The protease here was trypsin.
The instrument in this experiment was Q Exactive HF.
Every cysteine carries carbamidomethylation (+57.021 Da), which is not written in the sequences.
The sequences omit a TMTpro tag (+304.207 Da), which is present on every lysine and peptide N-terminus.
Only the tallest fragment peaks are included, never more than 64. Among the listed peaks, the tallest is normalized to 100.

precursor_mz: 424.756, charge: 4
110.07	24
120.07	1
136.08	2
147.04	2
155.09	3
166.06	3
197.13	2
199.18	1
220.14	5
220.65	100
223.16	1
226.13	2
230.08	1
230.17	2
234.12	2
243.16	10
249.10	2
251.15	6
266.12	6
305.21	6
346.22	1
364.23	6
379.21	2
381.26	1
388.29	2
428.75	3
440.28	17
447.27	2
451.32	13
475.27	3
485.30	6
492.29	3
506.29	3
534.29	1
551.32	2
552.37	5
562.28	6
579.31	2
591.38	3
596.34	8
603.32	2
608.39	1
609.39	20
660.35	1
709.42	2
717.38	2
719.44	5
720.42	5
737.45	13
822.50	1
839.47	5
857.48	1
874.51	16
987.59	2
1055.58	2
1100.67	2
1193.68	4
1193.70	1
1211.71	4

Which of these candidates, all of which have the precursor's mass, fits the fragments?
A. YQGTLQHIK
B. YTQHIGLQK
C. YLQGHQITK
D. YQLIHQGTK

D

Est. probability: 99%
Interpreted peaks:
  110.07 imm H
  136.08 imm Y
  223.16 internal IH-CO
  251.15 internal IH
  266.12 internal HQ
  305.21 intact tag
  364.23 internal LIH
  379.21 internal IHQ
  428.75 y5-H2O²⁺
  440.28 a1
  451.32 y1
  492.29 internal QLIH
  552.37 y2
  579.31 b2-NH3
  591.38 y3-H2O
  596.34 b2
  609.39 y3
  709.42 b3
  719.44 y4-H2O
  720.42 y4-NH3
  737.45 y4
  822.50 b4
  857.48 y5-NH3
  874.51 y5
  987.59 y6
  1100.67 y7
  1211.71 y8-NH3